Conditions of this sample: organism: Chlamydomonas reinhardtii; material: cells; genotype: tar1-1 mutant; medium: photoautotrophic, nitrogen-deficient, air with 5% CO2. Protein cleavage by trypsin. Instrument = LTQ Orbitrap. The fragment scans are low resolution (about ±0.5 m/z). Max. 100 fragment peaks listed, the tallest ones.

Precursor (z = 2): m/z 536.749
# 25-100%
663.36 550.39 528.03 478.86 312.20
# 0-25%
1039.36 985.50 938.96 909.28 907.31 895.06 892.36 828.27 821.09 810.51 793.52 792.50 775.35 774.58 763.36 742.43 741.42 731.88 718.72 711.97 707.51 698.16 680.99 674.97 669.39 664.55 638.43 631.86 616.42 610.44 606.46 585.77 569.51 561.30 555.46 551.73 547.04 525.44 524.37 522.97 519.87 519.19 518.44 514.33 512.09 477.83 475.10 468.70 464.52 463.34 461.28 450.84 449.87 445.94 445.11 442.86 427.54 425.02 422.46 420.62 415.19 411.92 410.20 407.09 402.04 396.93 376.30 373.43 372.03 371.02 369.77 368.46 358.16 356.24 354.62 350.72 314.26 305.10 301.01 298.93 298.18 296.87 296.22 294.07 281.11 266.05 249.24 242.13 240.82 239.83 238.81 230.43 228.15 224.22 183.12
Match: S[Phospho]LELSSAASK - 0.99
Formula: C41H74N11O20P
Calculated mass: 1071.4849 Da
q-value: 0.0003
Measured neutral mass: 1071.483 Da
Fragment matches:
376.30,y4
463.34,y5
550.39,y6
663.36,y7
792.50,y8
281.11,b2
410.20,b3
183.12,b2-98
312.20,b3-98
741.42,b8-98
528.03,precursor-18^2+
464.52,y5 iso1
664.55,y7 iso1
742.43,b8-98 iso1
793.52,y8 iso1